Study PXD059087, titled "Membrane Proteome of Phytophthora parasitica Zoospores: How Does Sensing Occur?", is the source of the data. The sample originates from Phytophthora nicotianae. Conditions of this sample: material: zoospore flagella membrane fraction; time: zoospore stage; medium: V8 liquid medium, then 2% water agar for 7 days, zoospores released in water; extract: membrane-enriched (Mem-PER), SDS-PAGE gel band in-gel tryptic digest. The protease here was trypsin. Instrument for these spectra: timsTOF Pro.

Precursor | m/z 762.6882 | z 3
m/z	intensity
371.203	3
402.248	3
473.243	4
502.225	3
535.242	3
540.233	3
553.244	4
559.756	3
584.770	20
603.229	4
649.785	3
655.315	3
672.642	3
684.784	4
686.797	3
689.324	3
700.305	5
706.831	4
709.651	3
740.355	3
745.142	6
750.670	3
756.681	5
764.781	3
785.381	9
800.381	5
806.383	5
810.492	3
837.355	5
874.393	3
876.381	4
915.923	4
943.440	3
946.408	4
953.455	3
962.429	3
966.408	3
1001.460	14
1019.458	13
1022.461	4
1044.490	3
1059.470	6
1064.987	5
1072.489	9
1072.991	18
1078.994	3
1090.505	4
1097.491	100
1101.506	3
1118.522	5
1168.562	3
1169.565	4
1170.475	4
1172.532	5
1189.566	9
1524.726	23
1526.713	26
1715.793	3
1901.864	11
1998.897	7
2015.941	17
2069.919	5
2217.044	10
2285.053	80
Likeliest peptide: AAGANANFSASGVAPN(+0.98)YTYSHSK
Estimated confidence: 25%
Identified fragments:
- y9, 1097.491
- y10++, 584.770
- y21++ isotope, 1072.991
- y19, 2015.941
- b12-H2O, 1001.460
- b12, 1019.458
- y18, 1901.864
- y21++, 1072.489
- b14, 1189.566
- y19-NH3, 1998.897
- precursor-H2O+++, 756.681
- b13, 1118.522
- y20-NH3, 2069.919
- b8-NH3, 700.305
- b14-NH3, 1172.532
- b7-NH3, 553.244
- y17++, 915.923
- b13-NH3, 1101.506
- b11, 962.429
- y9-H2O++, 540.233
- y3, 371.203